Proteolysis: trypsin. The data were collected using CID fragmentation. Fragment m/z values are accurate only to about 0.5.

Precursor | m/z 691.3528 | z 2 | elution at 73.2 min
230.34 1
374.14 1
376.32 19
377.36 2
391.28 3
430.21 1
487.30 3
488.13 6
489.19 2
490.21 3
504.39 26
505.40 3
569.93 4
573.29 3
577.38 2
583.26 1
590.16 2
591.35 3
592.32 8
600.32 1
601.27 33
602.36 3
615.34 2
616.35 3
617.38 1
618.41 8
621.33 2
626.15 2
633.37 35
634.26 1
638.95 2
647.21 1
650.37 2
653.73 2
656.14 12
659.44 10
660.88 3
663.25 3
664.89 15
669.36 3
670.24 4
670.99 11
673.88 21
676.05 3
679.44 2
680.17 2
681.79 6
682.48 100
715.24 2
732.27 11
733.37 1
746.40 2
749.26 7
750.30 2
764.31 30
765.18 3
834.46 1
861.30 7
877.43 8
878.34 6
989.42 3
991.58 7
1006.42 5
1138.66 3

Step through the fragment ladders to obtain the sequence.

At charge 2+, a precursor m/z of 691.3528 gives a neutral mass of 1380.691 Da.

y ladder, starting at 19.018 for water plus a proton, read from the C-terminus:
y1 376.32: +357.30 = K(+229.16)
y2 504.39: +128.07 = Q
y3 633.37: +128.98 = E
y4 764.31: +130.94 = M
y5 877.43: +113.12 = L/I
y6 991.58: +114.15 = N
y7 1138.66: +147.08 = F
From the last y ion up to MH+: 243.04 = perhaps D + Q, or E + N, or G + W, or R + S (order unknown)

b ions in order from the N-terminus, measured from a proton (1.007):
b? 391.28: +390.27 = residues not identified by this step
b? 749.26: +357.98 = residues not identified by this step
b? 1006.42: +257.16 = perhaps A + W, or C(+57.02) + P, or E + Q, or R + T (order unknown)
Delta mass, final b ion to full peptide (MH+ minus water): 357.27 = K(+229.16)

These singly charged ions give only part of the sequence: [243.04]FNLMEQK(tmt). L stands for leucine or isoleucine, which have the same mass.

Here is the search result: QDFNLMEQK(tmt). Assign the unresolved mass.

243.04 Da is QD, whose residues add up to 243.086.
Peptide mass: 1380.691 Da (calculated).

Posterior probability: 99%
Labelled peaks:
parent-H2O²⁺ 682.48
y3 633.37
b5-NH3 601.27
y4 764.31
y2 504.39
y1 376.32
b6-NH3 732.27
y5 877.43
y6 991.58
b7-NH3 861.30
b6 749.26
b4-NH3 488.13
b8 1006.42
y7²⁺ 569.93
b3 391.28
y4 13C 765.18
b8-NH3 989.42
y2 13C 505.40
y3-NH3 616.35
b5-NH3 13C 602.36
y7 1138.66
y3-H2O 615.34
b6 13C 750.30
y1 13C 377.36
b4-NH3 13C 489.19
b6-NH3 13C 733.37
y3 13C 634.26
y3-NH3 13C 617.38